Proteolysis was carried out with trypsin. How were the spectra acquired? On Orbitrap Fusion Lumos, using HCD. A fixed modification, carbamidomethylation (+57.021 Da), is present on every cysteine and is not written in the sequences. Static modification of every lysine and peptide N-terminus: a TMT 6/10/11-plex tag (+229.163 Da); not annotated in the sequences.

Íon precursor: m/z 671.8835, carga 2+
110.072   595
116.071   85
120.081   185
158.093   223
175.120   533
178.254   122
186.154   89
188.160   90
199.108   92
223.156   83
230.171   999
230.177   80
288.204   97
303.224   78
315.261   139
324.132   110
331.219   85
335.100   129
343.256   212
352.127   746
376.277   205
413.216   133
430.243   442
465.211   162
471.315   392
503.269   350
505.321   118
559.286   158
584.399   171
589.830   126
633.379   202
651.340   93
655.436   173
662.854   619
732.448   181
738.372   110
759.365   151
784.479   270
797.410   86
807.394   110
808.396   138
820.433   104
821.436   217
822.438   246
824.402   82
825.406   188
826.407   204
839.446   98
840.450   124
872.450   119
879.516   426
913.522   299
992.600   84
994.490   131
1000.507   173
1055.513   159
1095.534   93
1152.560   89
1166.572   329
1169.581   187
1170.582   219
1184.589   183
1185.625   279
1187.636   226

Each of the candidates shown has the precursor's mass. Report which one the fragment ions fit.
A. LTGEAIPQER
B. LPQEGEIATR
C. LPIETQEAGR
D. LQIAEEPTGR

Option D. The counts of b and y ions that match are 3 for A, 3 for B, 3 for C and 12 for D.

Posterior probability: 99%
Labelled peaks: 230.171 is intact tag; 175.120 is y1; 430.243 is y4; 471.315 is b2; 913.522 is b6; 784.479 is b5; 158.093 is y1-NH3; 343.256 is b1; 1000.507 is y9; 655.436 is b4; 584.399 is b3; 559.286 is y5; 759.365 is y7; 315.261 is a1; 413.216 is y4-NH3; 872.450 is y8